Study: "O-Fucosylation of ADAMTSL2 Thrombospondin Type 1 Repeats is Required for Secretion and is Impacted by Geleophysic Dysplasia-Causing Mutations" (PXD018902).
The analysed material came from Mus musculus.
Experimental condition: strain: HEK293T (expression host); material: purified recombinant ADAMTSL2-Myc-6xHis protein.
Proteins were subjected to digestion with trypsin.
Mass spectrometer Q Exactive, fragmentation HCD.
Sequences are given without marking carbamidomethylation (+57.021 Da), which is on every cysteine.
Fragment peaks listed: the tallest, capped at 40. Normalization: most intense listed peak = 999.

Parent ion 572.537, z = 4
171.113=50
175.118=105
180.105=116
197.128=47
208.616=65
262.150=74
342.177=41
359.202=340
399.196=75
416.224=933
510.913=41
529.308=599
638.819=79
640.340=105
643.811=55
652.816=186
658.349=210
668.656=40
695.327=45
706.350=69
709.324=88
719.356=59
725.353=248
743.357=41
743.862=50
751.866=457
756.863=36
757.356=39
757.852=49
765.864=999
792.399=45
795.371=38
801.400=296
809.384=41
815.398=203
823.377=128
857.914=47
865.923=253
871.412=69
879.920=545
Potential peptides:
- LGLNSQLFQPPAPEVELGPSR with a calcium ion in place of two protons (+37.947 Da); the site is not settled [0.40]
Assigned peaks:
mz,ion
171.11,b2
175.12,y1
180.11,y3++
208.62,y4++
262.15,y2
342.18,y3-NH3
359.20,y3
399.20,y4-NH3
416.22,y4
529.31,y5
640.34,y6-H2O
658.35,y6